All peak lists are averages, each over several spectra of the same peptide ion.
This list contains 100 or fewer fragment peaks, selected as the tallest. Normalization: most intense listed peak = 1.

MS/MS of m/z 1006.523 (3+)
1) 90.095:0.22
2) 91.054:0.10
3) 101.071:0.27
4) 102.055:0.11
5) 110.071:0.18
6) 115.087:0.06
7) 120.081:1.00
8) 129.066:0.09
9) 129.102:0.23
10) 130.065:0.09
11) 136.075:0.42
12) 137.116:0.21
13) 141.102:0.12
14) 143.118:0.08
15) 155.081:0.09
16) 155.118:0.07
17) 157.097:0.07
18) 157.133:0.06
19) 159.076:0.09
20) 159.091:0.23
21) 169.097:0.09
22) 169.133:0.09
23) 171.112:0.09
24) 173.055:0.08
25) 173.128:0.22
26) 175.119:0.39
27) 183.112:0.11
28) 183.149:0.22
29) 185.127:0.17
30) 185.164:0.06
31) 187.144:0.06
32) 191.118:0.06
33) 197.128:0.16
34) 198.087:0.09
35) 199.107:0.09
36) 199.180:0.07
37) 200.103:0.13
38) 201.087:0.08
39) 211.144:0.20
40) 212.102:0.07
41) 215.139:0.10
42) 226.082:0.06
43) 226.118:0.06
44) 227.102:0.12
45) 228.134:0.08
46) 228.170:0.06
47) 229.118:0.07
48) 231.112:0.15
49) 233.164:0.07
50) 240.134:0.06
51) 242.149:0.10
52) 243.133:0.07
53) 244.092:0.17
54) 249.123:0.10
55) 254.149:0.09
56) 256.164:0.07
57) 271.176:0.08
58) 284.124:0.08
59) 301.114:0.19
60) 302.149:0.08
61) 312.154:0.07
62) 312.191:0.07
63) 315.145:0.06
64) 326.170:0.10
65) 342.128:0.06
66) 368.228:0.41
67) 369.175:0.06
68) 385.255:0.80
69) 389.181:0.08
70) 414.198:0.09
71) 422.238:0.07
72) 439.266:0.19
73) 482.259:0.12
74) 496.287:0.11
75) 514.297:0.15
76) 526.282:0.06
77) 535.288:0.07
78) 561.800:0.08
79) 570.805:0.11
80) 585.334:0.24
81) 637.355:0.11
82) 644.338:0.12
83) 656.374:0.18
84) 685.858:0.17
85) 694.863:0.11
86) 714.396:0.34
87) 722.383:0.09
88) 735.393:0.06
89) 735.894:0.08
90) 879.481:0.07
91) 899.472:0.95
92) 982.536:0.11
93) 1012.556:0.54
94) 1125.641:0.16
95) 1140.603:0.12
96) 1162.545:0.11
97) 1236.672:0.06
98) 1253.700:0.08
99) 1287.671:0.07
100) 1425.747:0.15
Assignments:
175.119: y(1)
385.255: y(3)
514.297: y(4)
585.334: y(5)
656.374: y(6)
899.472: y(8)
1012.556: y(9)
1125.641: y(10)
1253.700: y(11)
1425.747: y(13)
271.176: y(2)-NH3
368.228: y(3)-NH3
496.287: y(4)-H2O
1236.672: y(11)-NH3
526.282: b(4)-H2O
200.103: int. GAA
284.124: int. GPE
301.114: int. GDQ
315.145: int. WGA
369.175: int. AAEP
414.198: int. GDQL
101.071: imm Q
102.055: imm E
120.081: imm F
159.091: imm W
Peptide matches:
* KLNM(cam)GPEFLSAFTVGDQLLWGAAEPLR - 0.55
* KLNMGPE(cam)FLSAFTVGDQLLWGAAEPLR - 0.15
* K(cam)LNMGPEFLSAFTVGDQLLWGAAEPLR - 0.10
* (cam)-KLNMGPEFLSAFTVGDQLLWGAAEPLR - 0.05
The site of the modification is ambiguous.
Species: Escherichia coli

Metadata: Organism: Escherichia coli. Fragmentation type: HCD.